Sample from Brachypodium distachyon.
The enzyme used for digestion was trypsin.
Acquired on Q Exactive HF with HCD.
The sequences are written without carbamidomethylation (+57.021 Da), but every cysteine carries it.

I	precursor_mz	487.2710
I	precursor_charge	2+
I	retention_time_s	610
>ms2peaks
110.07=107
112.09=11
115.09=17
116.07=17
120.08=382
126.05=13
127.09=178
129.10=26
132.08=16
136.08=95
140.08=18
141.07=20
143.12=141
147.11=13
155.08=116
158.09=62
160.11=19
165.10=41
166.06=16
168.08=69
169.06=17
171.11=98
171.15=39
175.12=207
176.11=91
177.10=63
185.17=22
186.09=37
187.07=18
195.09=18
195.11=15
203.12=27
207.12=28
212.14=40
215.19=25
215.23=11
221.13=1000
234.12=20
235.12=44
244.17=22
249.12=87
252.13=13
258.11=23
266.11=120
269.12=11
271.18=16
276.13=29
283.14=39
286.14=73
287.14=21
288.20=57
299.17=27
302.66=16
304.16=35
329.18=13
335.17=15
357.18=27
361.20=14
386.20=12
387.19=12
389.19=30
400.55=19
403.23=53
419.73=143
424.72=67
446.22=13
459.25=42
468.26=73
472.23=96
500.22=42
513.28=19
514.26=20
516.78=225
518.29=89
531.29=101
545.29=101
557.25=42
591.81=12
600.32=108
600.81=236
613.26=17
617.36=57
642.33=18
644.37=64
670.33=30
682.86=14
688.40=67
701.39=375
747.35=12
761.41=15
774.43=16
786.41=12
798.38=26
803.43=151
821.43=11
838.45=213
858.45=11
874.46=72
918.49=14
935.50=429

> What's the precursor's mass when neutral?
From (m/z − 1.00728) × 2 we get 972.527 Da.

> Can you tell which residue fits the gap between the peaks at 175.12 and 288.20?
The spacing comes out at 113.08. That corresponds to leucine or isoleucine (L/I), residue mass 113.08.

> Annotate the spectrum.
- Imm-R-NH3, 112.09
- a2, 143.12
- y1-NH3, 158.09
- b2, 171.11
- y1, 175.12
- y2-NH3, 271.18
- b3, 286.14
- y2, 288.20
- a4, 329.18
- b4, 357.18
- y4, 518.29
- y5, 617.36
- y6, 688.40
- y7, 803.43
- y8, 874.46

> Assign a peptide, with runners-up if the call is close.
VADAVTELR (confidence 99%)

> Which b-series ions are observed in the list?
b2, b3 and b4.

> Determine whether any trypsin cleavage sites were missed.
Missed cleavages: none.

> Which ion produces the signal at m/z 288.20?
For m/z 288.20, the assignment is y2: the last 2 residues (LR), charge 1+.